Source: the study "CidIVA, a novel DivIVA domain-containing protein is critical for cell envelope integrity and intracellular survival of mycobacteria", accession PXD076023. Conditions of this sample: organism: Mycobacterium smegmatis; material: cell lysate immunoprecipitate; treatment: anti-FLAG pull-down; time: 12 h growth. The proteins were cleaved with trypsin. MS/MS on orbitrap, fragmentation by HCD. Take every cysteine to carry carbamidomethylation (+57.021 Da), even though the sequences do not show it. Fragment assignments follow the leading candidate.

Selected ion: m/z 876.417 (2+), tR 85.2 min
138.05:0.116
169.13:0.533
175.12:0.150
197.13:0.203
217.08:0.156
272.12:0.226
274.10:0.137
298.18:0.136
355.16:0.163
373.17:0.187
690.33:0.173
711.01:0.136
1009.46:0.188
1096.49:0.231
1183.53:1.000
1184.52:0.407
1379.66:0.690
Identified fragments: 169.13 PV-CO internal; 175.12 y1; 197.13 PV internal; 217.08 DT internal; 272.12 b3; 274.10 GDT internal; 298.18 TPV internal; 355.16 b4-H2O; 373.17 b4; 690.33 y13^2; 1009.46 y9; 1096.49 y10; 1183.53 y11; 1379.66 y13
Top candidate: VGDTPVSSFDEMAAAVR
Posterior probability: 0.90
Molecular formula: C74H118N20O27S
Calculated monoisotopic mass: 1750.8196 Da
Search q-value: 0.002